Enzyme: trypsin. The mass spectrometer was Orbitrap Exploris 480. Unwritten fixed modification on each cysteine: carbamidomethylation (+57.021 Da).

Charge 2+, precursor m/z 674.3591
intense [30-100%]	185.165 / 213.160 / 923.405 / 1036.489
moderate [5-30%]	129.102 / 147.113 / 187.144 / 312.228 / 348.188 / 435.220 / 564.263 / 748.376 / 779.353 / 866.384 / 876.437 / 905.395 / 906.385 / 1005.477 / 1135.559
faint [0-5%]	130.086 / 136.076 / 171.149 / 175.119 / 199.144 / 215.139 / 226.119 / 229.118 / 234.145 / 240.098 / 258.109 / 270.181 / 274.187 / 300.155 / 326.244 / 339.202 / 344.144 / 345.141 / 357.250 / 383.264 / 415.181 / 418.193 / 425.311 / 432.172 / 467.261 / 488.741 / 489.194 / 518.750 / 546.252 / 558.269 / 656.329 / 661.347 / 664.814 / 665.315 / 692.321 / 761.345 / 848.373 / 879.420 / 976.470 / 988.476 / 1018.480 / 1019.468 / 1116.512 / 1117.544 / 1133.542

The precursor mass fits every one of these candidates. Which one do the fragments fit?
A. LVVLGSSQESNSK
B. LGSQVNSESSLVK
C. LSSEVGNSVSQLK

LVVLGSSQESNSK, listed as A. Number of matched b and y ions: 15 for A, 1 for B and 1 for C.

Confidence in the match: 0.99
Explained peaks:
129.102	y1-H2O
130.086	y1-NH3
147.113	y1
171.149	int(VV-CO)
185.165	a2
199.144	int(VV)
213.160	b2
234.145	y2
240.098	int(QE-H2O)
258.109	int(QE)
270.181	int(VLG)
312.228	b3
345.141	int(SQE)
348.188	y3
418.193	y4-NH3
425.311	b4
432.172	int(SSQE)
435.220	y4
518.750	y10 2+
546.252	y5-H2O
564.263	y5
692.321	y6
761.345	y7-H2O
779.353	y7
848.373	y8-H2O
866.384	y8
905.395	y9-H2O
906.385	y9-NH3
923.405	y9
1018.480	y10-H2O
1019.468	y10-NH3
1036.489	y10
1117.544	y11-H2O
1135.559	y11
Probable co-eluting peptide: TLQEQSGAMNIR/2 at m/z 674.34, with y1 175.119, b2 215.139, y6 661.347, y7 748.376, y8 876.437, y9 1005.477, y10 1133.542